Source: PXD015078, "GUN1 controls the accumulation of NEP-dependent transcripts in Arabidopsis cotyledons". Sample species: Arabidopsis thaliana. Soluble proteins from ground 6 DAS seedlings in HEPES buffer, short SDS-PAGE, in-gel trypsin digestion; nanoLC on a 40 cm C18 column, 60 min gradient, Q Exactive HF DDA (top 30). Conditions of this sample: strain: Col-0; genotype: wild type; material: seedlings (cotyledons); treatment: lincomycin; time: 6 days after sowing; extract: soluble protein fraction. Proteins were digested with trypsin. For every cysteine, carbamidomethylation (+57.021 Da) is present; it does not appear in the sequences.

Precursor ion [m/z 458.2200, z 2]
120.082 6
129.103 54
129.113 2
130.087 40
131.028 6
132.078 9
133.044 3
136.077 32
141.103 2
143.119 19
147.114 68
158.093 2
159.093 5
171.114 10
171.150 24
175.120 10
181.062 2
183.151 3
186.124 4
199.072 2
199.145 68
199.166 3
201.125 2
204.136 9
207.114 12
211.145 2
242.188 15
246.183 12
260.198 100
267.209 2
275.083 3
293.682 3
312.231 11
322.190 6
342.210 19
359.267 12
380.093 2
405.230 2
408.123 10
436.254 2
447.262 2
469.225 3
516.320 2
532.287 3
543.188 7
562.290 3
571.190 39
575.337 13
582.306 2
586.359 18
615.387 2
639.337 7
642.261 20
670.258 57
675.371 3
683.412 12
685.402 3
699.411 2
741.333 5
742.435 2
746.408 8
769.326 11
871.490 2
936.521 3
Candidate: M[+15.9949]YD[-18.0106]YVVK (very likely, 85%)
Molecular formula: C43H62N8O12S | Theoretical neutral mass: 914.4208 Da | Matched intensity: 42% | Bonds covered: 4 of 6 | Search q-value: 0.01
Peak assignments: {"y1-H2O": 129.103, "y1-NH3": 130.087, "immonium Y": 136.077, "y1": 147.114, "y2": 246.183, "b3": 408.123, "b4": 571.190, "a5": 642.261, "b5": 670.258, "a6": 741.333, "b6": 769.326}